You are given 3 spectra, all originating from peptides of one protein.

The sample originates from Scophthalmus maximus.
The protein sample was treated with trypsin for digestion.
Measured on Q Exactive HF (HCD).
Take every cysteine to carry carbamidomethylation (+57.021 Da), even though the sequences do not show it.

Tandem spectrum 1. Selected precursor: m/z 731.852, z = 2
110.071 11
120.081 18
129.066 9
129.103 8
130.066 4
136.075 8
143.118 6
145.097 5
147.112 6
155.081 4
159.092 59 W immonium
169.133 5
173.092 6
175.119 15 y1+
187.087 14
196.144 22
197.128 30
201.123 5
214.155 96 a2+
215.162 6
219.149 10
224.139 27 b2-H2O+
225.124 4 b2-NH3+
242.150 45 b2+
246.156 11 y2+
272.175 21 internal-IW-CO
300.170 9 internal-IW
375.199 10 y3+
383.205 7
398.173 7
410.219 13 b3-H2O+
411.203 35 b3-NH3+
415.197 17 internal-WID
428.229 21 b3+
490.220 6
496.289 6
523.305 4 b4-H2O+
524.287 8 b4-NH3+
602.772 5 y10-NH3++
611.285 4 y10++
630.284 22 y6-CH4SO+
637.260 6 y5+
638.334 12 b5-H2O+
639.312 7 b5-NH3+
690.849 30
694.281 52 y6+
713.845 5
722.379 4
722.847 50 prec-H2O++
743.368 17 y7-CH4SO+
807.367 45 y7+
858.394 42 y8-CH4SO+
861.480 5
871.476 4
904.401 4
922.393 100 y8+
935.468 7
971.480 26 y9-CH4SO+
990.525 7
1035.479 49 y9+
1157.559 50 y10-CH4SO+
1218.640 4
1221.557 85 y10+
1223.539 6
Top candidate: QIWIDLGM[Oxidation]DEAR (99%)

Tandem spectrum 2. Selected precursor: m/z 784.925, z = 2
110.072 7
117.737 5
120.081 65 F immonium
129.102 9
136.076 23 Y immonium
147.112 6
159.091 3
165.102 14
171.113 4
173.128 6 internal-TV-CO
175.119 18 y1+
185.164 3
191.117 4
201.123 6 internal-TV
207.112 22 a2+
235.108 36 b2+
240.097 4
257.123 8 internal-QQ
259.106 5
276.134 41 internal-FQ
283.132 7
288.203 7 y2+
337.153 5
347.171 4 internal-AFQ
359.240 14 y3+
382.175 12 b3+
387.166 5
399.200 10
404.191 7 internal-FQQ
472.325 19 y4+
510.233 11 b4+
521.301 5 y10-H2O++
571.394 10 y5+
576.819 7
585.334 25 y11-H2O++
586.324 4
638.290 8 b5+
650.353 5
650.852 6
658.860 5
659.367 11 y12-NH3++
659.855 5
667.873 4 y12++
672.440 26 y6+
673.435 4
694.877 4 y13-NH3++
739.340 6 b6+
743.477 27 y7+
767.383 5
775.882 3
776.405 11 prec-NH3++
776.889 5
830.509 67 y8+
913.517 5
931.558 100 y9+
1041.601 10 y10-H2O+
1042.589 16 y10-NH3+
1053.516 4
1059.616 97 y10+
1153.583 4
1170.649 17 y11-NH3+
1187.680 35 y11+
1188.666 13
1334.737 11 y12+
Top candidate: YAFQQTSATVLALR (99%)

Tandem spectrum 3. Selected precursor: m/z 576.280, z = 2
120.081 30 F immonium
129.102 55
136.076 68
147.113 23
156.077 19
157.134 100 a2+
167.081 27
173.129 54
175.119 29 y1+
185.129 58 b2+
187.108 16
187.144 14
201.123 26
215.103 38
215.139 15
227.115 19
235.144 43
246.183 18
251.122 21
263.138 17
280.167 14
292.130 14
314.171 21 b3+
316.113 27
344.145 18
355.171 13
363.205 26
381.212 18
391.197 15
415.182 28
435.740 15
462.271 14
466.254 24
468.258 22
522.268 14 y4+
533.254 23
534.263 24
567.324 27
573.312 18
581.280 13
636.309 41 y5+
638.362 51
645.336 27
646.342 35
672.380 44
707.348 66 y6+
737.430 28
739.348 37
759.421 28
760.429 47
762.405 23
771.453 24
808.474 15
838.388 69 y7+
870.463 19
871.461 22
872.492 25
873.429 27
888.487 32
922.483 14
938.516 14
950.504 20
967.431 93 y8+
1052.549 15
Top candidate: ALEMANEFAR (99%)
Looks chimeric with: LKEDYILLSADGPHR/3 at m/z 576.31, with 466.254 -> y4+, 581.280 -> y5+, 739.348 -> y7+, 762.405 -> b6+

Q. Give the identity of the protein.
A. Alanine--tRNA ligase (aars1, A0A8D3DWP5).

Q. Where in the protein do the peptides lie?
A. QIWIDLGMDEAR (200-211), YAFQQTSATVLALR (517-530), ALEMANEFAR (971-980).

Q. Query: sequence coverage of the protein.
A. Of the 986 residues in the protein, the peptides cover 36, or 4%.